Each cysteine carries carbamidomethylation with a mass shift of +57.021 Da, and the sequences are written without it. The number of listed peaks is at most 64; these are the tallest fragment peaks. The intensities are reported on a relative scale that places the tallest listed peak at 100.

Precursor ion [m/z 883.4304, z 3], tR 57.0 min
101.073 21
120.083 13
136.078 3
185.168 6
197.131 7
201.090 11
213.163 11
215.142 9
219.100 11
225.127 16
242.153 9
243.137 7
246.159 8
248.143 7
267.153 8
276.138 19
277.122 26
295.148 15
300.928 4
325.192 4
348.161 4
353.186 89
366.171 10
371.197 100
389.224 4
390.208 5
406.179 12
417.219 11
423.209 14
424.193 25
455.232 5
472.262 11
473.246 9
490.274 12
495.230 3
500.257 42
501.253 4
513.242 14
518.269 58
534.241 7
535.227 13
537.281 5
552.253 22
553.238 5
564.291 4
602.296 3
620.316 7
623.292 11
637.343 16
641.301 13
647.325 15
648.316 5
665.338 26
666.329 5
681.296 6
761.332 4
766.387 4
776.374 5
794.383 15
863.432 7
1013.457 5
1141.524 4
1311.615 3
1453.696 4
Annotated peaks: 101.073: a2 | 120.083: imm. F | 136.078: imm. Y | 246.159: y2 | 648.316: y12²⁺
Call: AGSTGGVYM(ox)VPAFVGLGAPHWDTDAR (confidence 0.30) or AGSTGGVYMVPAFVGLGAPHW(ox)DTDAR (confidence 0.20)

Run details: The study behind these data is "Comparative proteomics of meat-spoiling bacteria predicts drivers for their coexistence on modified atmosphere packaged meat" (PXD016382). Conditions of this sample: material: bacterial cells; medium: meat simulation medium; time: exponential growth phase. Peptides were produced with trypsin as the protease. Fragmentation was carried out by HCD, with Q Exactive HF-X as the instrument.